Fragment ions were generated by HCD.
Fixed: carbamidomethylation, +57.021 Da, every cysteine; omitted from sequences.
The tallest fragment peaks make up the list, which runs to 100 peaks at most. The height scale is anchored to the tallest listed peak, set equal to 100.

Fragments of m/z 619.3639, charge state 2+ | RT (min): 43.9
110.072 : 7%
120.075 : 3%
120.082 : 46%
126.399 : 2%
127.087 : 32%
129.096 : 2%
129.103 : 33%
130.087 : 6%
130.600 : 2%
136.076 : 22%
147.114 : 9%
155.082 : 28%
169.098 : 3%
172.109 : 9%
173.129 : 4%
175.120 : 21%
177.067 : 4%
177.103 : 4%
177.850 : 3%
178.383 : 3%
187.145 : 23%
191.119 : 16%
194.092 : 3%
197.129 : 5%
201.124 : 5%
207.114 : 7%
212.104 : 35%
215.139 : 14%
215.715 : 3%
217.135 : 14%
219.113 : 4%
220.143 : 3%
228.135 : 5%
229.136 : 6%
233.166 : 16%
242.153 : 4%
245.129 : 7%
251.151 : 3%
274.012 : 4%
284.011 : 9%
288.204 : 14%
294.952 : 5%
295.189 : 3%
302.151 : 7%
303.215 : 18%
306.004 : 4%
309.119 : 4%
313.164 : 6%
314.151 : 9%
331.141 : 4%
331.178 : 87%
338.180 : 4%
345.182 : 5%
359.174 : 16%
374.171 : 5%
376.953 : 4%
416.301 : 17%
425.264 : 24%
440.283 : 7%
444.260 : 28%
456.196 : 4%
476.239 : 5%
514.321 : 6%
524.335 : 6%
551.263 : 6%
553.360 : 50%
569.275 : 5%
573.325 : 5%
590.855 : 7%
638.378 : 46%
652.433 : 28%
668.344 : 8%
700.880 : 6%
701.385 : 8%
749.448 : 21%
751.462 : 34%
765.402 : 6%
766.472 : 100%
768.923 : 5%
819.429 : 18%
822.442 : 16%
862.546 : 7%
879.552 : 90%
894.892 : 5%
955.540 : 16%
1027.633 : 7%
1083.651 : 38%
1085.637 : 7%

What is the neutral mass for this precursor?
Mass (neutral) 1236.713 Da, computed as (m/z − 1.00728) × 2.

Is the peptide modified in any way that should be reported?
No, none to report.

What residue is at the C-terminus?
Residue: lysine (K).

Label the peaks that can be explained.
y1 +K at 147.114 | y2 +R at 303.215 | y3 +L at 416.301 | y4 +H at 553.360 | y5 +V at 652.433 | y6 +N at 766.472 | y7 +I at 879.552 | y7 2+ at 440.283 | y9 +GF at 1083.651 | y10 2+ +P at 590.855 | b2 +GP at 155.082 | b3 +G at 212.104 | b4 +F at 359.174 | y1-H2O at 129.103 | y1-NH3 at 130.087 | y6-NH3 at 749.448 | b3-H2O at 194.092 | b6-NH3 at 569.275 | b7-NH3 at 668.344 | a2 at 127.087 | a4 at 331.178 | int IN at 228.135 | int HL at 251.151 | int PGF at 302.151 | immonium H at 110.072 | immonium F at 120.082

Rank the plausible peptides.
GPGFINVHLRK (0.99)

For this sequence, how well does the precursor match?
Since the calculated m/z is 619.3618, the error works out to +3.3 ppm.

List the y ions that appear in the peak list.
y1, y2, y3, y4, y5, y6, y7, y9 and y10.